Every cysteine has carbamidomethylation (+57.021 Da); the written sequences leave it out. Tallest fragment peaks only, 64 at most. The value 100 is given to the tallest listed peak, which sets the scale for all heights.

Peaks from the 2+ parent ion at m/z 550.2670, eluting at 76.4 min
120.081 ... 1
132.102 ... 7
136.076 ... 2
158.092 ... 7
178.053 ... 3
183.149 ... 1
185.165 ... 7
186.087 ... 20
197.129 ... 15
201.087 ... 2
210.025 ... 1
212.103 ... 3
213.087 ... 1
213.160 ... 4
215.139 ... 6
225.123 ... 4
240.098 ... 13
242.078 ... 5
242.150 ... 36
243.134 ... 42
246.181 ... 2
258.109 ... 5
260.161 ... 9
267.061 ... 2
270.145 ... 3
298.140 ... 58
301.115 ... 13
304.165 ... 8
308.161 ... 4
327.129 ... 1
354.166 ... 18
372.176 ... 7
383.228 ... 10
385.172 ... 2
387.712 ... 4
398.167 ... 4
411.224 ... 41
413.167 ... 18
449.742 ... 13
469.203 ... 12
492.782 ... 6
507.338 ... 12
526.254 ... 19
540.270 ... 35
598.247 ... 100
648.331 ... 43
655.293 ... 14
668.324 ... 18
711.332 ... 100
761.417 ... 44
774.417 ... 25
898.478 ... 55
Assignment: NADPAELEQI
Certainty: confident, 99%
Modified residues: none
Calculated monoisotopic mass: 1098.5193 Da
Intensity explained: 59%
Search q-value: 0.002
Organism: Homo sapiens
Neutral mass: 1098.519 Da
Termini: one end was not made by the enzyme
Residues the ladder does not order: N1-A2
Identified fragments: y1 (132.102), a2 (158.092), b2 (186.087), y2-H2O (242.150), y2-NH3 (243.134), y2 (260.161), PAE internal (298.140), b3 (301.115), y3-NH3 (372.176), b4 (398.167), PAEL internal (411.224), DPAE internal (413.167), b5 (469.203), PAELE internal (540.270), b6 (598.247), PAELEQ internal (668.324), b7 (711.332)

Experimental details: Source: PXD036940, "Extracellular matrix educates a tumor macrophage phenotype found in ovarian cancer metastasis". The sample was taken from Homo sapiens. Conditions of this sample: clinical group: ovarian cancer metastasis; extract: ECM enrichment, urea solubilization, trypsin digest. Proteins were digested with trypsin. Spectra were acquired on Q Exactive.